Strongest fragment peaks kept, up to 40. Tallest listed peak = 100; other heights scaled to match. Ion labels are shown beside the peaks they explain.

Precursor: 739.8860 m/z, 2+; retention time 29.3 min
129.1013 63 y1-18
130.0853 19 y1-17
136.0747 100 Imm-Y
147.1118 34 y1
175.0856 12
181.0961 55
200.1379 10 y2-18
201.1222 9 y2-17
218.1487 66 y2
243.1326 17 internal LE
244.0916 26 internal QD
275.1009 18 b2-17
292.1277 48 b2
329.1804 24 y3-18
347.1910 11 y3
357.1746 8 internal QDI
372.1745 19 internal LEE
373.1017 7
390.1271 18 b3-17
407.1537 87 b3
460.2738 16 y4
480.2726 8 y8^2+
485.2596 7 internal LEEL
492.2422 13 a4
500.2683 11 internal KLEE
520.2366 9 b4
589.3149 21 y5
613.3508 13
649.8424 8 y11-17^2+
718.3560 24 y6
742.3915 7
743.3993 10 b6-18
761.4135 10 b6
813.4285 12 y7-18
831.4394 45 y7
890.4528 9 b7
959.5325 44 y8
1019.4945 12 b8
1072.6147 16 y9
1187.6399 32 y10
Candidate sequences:
- YQDIKLEELEAK (very strong, 99%)
Modified residues: none
Chemical formula: C66H107N15O23
Calculated mass: 1477.7664 Da
Share of listed intensity explained: 90%
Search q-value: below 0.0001
Taxon: Flavobacterium johnsoniae
Order not shown by the fragments: Y1-Q2

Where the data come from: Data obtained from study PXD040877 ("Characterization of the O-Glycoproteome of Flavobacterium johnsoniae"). The sample derives from Flavobacterium johnsoniae UW101. Experimental condition: strain: UW101; material: soluble fraction; extract: SDS-PAGE gel bands, trypsin digest. Enzyme used for proteolysis: trypsin. The peptides were measured on Orbitrap Fusion Lumos.